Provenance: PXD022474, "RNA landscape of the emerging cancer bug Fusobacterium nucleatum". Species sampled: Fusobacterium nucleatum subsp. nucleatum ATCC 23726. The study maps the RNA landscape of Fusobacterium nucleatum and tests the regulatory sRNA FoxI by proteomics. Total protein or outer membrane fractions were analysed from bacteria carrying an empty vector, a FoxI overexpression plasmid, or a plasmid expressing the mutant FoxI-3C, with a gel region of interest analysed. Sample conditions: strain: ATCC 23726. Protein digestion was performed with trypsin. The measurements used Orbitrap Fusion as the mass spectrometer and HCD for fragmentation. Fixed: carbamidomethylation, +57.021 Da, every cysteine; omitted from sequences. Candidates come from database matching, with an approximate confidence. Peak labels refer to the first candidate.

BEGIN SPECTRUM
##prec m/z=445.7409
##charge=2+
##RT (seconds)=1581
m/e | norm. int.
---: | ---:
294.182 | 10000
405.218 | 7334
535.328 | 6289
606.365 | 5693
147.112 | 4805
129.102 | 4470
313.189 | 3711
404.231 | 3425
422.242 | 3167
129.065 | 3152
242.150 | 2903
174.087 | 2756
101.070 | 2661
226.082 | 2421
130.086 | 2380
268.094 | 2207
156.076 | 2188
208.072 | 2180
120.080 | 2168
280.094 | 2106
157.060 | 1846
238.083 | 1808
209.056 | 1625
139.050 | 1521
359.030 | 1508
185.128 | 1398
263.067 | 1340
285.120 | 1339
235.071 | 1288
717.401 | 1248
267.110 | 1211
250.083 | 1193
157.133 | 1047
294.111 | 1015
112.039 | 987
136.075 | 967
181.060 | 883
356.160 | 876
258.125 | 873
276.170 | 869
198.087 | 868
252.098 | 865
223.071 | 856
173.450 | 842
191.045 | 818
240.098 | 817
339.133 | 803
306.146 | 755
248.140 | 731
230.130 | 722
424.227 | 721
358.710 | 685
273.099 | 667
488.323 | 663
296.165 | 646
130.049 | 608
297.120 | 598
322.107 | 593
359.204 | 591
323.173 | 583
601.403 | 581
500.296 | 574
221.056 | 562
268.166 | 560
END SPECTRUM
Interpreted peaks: 147.112 -> y1 +K; 294.182 -> y2 +F; 422.242 -> y3 +Q; 535.328 -> y4 +L; 268.166 -> y4 2+; 606.365 -> y5 +A; 157.060 -> b1 +[+42.0106]-N; 285.120 -> b2 +Q; 356.160 -> b3 +A; 129.102 -> y1-H2O; 130.086 -> y1-NH3; 276.170 -> y2-H2O; 404.231 -> y3-H2O; 405.218 -> y3-NH3; 717.401 -> y6-NH3; 359.204 -> y6-NH3 2+; 267.110 -> b2-H2O; 268.094 -> b2-NH3; 339.133 -> b3-NH3; 129.065 -> a1; 157.133 -> internal AL-CO; 185.128 -> internal AL; 242.150 -> internal LQ; 313.189 -> internal QAL; 101.070 -> immonium Q; 120.080 -> immonium F
Sequence: [+42.0106]-NQALQFK (confidence 85%)
Chemical formula: C40H63N11O12; Calculated monoisotopic mass: 889.4658 Da; Precursor mass error: +1.7 ppm; Protein match: Acyl-CoA dehydrogenase, C-terminal domain protein (acdA, D5REL3); Location: 276-282; Neutral mass: 889.467 Da; Order taken from the database: none